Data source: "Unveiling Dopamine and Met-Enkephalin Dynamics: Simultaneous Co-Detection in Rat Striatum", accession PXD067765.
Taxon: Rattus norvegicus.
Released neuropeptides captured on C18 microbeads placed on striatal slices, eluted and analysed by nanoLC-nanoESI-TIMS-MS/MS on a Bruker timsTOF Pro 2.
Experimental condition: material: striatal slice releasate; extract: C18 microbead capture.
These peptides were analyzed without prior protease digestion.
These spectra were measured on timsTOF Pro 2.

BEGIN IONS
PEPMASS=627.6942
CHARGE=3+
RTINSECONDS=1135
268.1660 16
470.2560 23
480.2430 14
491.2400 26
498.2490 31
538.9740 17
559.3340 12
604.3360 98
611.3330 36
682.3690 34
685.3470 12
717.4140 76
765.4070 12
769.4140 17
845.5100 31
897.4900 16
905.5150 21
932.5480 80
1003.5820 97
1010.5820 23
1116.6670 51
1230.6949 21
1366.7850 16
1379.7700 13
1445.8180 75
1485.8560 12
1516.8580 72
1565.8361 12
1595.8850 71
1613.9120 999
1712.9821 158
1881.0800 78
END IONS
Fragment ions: 1613.9120 = y15, 1712.9821 = y16, 604.3360 = y5, 1003.5820 = y9, 932.5480 = y8, 1881.0800 = p, 717.4140 = y6, 1445.8180 = y13, 1516.8580 = y14, 1595.8850 = y15-H2O, 1116.6670 = y10, 611.3330 = internal PASELL, 498.2490 = internal PASEL, 845.5100 = y7, 905.5150 = y17^2+, 268.1660 = b3, 765.4070 = b8
Peptide candidates:
* APVPASELLASKILSRTQ (confidence 99%)
Modifications: none; Theoretical neutral mass: 1880.0731 Da; Mass error: -6.6 ppm; Explained intensity: 88%; Bond coverage: 11 of 17; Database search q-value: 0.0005; Observed mass: 1880.061 Da; Order taken from the database: S6-L8, L14-Q18